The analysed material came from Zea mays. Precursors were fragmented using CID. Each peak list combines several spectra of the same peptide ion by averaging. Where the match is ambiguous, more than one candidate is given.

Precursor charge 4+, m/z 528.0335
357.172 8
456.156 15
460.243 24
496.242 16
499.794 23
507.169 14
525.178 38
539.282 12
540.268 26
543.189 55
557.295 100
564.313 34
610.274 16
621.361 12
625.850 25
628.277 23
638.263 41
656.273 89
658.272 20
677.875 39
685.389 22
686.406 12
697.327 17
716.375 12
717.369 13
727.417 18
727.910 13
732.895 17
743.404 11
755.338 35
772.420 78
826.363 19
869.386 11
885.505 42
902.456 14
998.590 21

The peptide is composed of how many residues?
Residues: 19.

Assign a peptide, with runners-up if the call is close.
HGC[Carbamidomethyl]TSLVNLELLSKPPSTR (secure, 99%)

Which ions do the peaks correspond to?
557.295 (y5), 656.273 (b6), 772.420 (y7), 543.189 (b5), 885.505 (y8), 638.263 (b6-H2O), 677.875 (y12^2), 525.178 (b5-H2O), 755.338 (b7), 564.313 (y10^2), 540.268 (y5-NH3), 460.243 (y4), 628.277 (a6), 499.794 (y9^2), 685.389 (y6), 998.590 (y9), 727.417 (y13^2), 456.156 (b4), 727.910 (y13^2 iso1), 539.282 (y5-H2O), 869.386 (b8), 357.172 (internal-NLE)

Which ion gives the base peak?
Ion y5 is the peak at m/z 557.295: the last 5 residues (PPSTR), charge 1+.